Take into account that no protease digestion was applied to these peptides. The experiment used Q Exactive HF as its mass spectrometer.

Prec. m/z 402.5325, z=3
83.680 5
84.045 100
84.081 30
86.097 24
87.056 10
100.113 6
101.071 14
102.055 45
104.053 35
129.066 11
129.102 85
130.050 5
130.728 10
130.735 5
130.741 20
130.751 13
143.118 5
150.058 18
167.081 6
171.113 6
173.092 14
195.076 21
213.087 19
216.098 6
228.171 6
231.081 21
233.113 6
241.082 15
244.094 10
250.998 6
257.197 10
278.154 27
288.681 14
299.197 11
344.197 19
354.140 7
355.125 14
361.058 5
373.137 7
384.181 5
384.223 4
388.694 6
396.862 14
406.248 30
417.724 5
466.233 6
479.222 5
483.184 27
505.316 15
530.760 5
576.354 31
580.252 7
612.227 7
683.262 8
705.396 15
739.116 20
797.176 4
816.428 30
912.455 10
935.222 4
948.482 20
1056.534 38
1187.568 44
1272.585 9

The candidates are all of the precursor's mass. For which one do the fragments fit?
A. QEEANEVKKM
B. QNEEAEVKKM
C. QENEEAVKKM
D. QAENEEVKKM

C

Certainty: 99%
Peaks accounted for: 150.058: y1; 278.154: y2; 406.248: y3; 505.316: y4; 576.354: y5; 288.681: y5++; 705.396: y6; 417.724: y7++; 948.482: y8; 1056.534: b9; 344.197: y6-H2O++; 816.428: y7-H2O; 466.233: y8-NH3++; 241.082: b2-NH3; 354.140: b3-H2O; 355.125: b3-NH3; 483.184: b4-H2O; 612.227: b5-H2O; 683.262: b6-H2O; 101.071: a1; 396.862: precursor-NH3+++; 373.137: internal ENE; 84.045: E-H2O immonium; 84.081: K-NH3 immonium; 87.056: N immonium; 102.055: E immonium; 104.053: M immonium